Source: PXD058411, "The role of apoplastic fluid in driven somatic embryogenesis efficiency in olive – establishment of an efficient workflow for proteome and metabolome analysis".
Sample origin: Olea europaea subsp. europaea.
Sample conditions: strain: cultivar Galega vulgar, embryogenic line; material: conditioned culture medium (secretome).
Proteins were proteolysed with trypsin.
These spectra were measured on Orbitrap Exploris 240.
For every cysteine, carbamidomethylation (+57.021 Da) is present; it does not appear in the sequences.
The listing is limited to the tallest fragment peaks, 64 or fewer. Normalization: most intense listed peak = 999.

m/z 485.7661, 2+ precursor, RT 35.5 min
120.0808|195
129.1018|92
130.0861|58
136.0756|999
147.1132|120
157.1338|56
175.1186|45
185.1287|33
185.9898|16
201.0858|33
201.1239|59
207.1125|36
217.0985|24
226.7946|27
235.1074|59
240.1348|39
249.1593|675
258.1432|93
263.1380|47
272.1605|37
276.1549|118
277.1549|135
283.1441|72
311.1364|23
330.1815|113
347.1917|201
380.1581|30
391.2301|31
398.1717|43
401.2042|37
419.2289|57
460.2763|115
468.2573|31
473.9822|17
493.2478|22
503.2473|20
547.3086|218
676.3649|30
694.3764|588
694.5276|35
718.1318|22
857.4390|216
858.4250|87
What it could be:
1. LYFSLAEK (confidence 99%)
PTMs: none | Chemical formula: C47H71N9O13 | Calculated monoisotopic mass: 969.5171 Da | Backbone bonds with an ion: 7 of 7 | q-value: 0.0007 | Precursor neutral mass: 969.518 Da | Order taken from the database: none
Fragment matches:
120.0808 imm F
129.1018 y1-H2O
130.0861 y1-NH3
136.0756 imm Y
147.1132 y1
157.1338 LA-CO internal
185.1287 LA internal
201.0858 AE internal
201.1239 SL internal
207.1125 FS-CO internal
217.0985 FS-H2O internal
235.1074 FS internal
249.1593 a2
258.1432 y2-H2O
272.1605 SLA internal
276.1549 y2
277.1549 b2
283.1441 YF-CO internal
311.1364 YF internal
347.1917 y3
380.1581 YFS-H2O internal
398.1717 YFS internal
401.2042 SLAE internal
419.2289 FSLA internal
460.2763 y4
493.2478 b4-H2O
547.3086 y5
676.3649 y6-H2O
694.3764 y6
857.4390 y7